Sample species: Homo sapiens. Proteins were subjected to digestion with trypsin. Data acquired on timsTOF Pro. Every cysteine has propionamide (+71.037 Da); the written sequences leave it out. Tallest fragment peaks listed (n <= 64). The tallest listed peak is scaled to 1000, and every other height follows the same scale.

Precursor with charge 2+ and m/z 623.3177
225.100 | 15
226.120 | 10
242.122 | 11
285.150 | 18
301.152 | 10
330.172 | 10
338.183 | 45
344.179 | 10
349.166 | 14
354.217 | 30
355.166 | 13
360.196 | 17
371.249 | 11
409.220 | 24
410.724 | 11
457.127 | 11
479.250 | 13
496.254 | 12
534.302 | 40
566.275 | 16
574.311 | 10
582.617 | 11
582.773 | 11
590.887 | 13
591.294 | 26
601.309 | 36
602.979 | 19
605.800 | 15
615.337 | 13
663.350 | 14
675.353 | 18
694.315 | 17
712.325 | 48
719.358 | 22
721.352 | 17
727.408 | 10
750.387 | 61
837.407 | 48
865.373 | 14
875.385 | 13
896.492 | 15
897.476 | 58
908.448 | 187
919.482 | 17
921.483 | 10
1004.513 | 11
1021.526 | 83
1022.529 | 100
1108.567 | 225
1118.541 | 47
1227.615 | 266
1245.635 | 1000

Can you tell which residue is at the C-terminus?
Arginine, R.

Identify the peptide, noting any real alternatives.
HSLASSEYPVR
Match confidence: 99%

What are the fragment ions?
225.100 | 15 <b2>
226.120 | 10 <none>
242.122 | 11 <none>
285.150 | 18 <none>
301.152 | 10 <none>
330.172 | 10 <none>
338.183 | 45 <b3>
344.179 | 10 <none>
349.166 | 14 <none>
354.217 | 30 <y3-NH3>
355.166 | 13 <none>
360.196 | 17 <none>
371.249 | 11 <none>
409.220 | 24 <b4>
410.724 | 11 <none>
457.127 | 11 <none>
479.250 | 13 <none>
496.254 | 12 <b5>
534.302 | 40 <y4>
566.275 | 16 <none>
574.311 | 10 <none>
582.617 | 11 <none>
582.773 | 11 <none>
590.887 | 13 <none>
591.294 | 26 <none>
601.309 | 36 <none>
602.979 | 19 <none>
605.800 | 15 <none>
615.337 | 13 <none>
663.350 | 14 <y5>
675.353 | 18 <none>
694.315 | 17 <b7-H2O>
712.325 | 48 <b7>
719.358 | 22 <none>
721.352 | 17 <none>
727.408 | 10 <none>
750.387 | 61 <y6>
837.407 | 48 <y7>
865.373 | 14 <none>
875.385 | 13 <b8>
896.492 | 15 <none>
897.476 | 58 <none>
908.448 | 187 <y8>
919.482 | 17 <none>
921.483 | 10 <none>
1004.513 | 11 <y9-NH3>
1021.526 | 83 <y9>
1022.529 | 100 <y9 isotope>
1108.567 | 225 <y10>
1118.541 | 47 <none>
1227.615 | 266 <none>
1245.635 | 1000 <none>